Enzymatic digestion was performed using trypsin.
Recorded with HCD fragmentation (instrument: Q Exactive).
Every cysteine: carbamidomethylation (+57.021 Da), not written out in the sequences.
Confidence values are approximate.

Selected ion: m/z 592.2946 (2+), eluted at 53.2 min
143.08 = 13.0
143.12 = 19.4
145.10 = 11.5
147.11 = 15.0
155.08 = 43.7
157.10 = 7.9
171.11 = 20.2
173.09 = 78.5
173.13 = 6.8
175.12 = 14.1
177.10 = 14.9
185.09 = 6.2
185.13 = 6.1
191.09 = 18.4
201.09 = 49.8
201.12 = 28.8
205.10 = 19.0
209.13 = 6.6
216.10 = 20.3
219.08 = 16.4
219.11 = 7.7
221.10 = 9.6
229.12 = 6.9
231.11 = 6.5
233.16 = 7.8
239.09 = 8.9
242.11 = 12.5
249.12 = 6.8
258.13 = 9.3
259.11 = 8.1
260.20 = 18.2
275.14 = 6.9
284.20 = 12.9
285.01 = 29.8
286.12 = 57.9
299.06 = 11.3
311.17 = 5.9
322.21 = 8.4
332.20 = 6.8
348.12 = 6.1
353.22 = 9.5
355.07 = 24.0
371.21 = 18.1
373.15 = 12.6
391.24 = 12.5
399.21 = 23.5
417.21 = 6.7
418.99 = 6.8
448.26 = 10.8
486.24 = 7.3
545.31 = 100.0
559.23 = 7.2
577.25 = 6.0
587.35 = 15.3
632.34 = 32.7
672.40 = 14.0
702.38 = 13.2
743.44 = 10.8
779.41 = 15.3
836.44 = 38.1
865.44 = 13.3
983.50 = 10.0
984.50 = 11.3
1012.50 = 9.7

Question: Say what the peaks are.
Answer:
ion	m/z
y1	147.11
a2	173.09
b2	201.09
int SPG	242.11
y2	260.20
int PGM	286.12
int SPGM	373.15
y3	391.24
int PGMI	399.21
y4	448.26
y5	545.31
y6	632.34
y7	779.41
y8	836.44
y9	983.50
y9+i	984.50

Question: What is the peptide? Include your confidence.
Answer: {"AEFGFSPGMIK": "99%"}

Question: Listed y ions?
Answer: y1, y2, y3, y4, y5, y6, y7, y8 and y9.

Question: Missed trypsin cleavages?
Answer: None present.

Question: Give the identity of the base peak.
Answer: At m/z 545.31 the ion is y5, which denotes the last 5 residues (PGMIK), charge 1+.

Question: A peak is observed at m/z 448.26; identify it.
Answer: The signal at m/z 448.26 is annotated y4: the last 4 residues (GMIK), charge 1+.